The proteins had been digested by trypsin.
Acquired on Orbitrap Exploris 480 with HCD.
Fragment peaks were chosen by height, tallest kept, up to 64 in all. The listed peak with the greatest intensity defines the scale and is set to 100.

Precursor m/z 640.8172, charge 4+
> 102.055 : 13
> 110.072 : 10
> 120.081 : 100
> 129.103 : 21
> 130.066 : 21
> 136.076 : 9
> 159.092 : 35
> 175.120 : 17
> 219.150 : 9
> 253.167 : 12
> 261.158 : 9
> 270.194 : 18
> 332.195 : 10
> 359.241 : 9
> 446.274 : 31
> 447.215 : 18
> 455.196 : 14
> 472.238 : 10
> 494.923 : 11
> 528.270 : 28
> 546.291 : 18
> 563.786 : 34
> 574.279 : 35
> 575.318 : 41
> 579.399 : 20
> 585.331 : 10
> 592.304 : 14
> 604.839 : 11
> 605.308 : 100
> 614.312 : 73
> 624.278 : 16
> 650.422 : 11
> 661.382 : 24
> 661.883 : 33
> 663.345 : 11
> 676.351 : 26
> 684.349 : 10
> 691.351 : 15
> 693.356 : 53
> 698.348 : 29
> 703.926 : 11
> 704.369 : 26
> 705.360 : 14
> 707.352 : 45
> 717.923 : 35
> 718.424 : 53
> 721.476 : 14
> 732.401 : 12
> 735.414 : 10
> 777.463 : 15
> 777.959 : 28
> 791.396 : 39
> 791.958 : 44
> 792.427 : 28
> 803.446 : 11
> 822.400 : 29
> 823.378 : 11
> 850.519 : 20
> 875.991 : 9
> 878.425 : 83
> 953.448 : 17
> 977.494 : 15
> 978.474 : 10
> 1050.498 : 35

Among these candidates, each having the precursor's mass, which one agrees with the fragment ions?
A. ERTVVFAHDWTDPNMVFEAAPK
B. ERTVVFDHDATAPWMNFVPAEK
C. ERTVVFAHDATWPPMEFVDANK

Choose C, ERTVVFAHDATWPPMEFVDANK. Totals of matched b and y ions: 4 for A, 3 for B and 16 for C.

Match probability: 99%
Assigned peaks: 102.055 -> a1, 110.072 -> H immonium, 120.081 -> F immonium, 129.103 -> y1-18, 159.092 -> W immonium, 261.158 -> y2, 332.195 -> y3, 447.215 -> y4, 455.196 -> PPME internal, 528.270 -> b9^2, 546.291 -> y5, 563.786 -> b10^2, 574.279 -> y10^2, 585.331 -> b5, 605.308 -> b11-18^2, 614.312 -> b11^2, 693.356 -> y6, 698.348 -> b12-18^2, 707.352 -> b12^2, 732.401 -> b6, 803.446 -> b7, 822.400 -> y7, 953.448 -> y8, 1050.498 -> y9